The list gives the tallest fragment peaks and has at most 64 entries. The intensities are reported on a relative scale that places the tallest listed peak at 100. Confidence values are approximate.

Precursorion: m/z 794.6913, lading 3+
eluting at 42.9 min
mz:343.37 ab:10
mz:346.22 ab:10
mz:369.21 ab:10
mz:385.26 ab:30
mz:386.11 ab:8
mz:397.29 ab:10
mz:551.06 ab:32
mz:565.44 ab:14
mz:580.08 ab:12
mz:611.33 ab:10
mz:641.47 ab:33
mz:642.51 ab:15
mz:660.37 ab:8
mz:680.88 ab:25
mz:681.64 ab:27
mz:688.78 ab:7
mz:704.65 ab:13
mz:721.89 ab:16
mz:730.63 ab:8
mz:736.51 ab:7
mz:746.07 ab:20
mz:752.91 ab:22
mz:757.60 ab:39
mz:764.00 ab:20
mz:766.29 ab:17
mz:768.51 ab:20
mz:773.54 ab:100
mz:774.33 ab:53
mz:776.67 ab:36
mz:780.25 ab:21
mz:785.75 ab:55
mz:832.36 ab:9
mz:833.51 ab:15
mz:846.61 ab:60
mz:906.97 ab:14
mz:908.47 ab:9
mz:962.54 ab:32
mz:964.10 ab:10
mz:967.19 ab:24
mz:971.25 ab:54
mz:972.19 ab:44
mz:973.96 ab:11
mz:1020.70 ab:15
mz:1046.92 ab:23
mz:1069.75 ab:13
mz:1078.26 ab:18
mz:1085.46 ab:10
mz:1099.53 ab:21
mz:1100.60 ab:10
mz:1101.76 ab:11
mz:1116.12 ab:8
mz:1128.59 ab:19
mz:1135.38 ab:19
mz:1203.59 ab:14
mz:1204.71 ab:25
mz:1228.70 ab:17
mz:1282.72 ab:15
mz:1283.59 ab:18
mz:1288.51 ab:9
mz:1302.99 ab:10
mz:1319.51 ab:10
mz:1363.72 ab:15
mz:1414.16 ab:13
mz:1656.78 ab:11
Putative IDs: {"INDVEAKYYADGEDAYDM(ox)RK": "90%"}
Molecular formula: C102H152N26O38S
Calculated monoisotopic mass: 2381.0482 Da
Precursor error: +1.6 ppm
Backbone bonds with an ion: 7 of 19
Neutral mass: 2381.052 Da
Labelled peaks:
  551.06 y9++
  565.44 y4+
  680.88 y17+++
  967.19 b17++
  971.25 y16++
  1020.70 y17++
  1078.26 y18++
  1135.38 y19++
  1282.72 b11+

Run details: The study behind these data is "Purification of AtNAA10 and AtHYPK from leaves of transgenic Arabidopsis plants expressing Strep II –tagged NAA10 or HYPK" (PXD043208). organism=Arabidopsis thaliana. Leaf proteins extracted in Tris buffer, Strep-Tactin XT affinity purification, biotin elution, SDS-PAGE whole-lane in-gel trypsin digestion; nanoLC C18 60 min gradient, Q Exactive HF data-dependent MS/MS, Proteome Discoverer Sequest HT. Sample details: material: leaf; time: 6 weeks after germination; medium: soil, short-day; extract: Strep-Tactin XT affinity pull-down eluate. The protease used was trypsin. Instrument: Q Exactive HF, CID. Expect fragment mass errors of up to 0.5 m/z.